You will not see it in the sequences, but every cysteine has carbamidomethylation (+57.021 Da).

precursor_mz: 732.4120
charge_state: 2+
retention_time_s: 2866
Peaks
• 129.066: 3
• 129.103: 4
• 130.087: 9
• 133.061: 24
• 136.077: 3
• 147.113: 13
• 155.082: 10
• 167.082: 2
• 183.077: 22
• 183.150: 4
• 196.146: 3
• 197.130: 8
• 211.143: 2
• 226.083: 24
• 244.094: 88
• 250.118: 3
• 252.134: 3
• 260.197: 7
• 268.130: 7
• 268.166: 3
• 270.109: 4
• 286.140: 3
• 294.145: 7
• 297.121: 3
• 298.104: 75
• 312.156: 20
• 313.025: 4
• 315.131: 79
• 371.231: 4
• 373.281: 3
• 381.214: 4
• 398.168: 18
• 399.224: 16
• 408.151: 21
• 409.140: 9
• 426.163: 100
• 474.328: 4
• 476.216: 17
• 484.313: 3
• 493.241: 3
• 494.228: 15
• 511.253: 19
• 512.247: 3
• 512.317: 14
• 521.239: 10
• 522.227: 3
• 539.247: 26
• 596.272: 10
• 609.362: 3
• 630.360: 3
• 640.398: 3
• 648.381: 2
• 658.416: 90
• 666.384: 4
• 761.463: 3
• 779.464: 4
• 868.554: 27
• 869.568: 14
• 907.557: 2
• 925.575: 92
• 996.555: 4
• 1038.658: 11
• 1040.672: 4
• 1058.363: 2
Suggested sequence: [-17.0265]-QADQIGPLPSTLIK
Confidence: 0.99
Alternatives: none in contention
Theoretical neutral mass: 1462.8031 Da; Mass error: +4.3 ppm; Share of listed intensity explained: 79%
Matched peaks: y1-H2O at 129.103, y1-NH3 at 130.087, y1 at 147.113, a2 at 155.082, b2 at 183.077, int PL-CO at 183.150, int PL at 211.143, int DQ at 244.094, y2 at 260.197, int PST-H2O at 268.130, int IGP at 268.166, a3 at 270.109, int PST at 286.140, b3 at 298.104, int ADQ at 315.131, y3 at 373.281, a4 at 398.168, int LPST at 399.224, b4-H2O at 408.151, b4-NH3 at 409.140, b4 at 426.163, y4 at 474.328, a5 at 511.253, b5-H2O at 521.239, b5 at 539.247, b6 at 596.272, int PLPSTL at 609.362, y6-H2O at 640.398, y6 at 658.416, y8 at 868.554, y9-H2O at 907.557, y9 at 925.575, y10 at 1038.658

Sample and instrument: Source species: Homo sapiens. Fragmentation was carried out by HCD.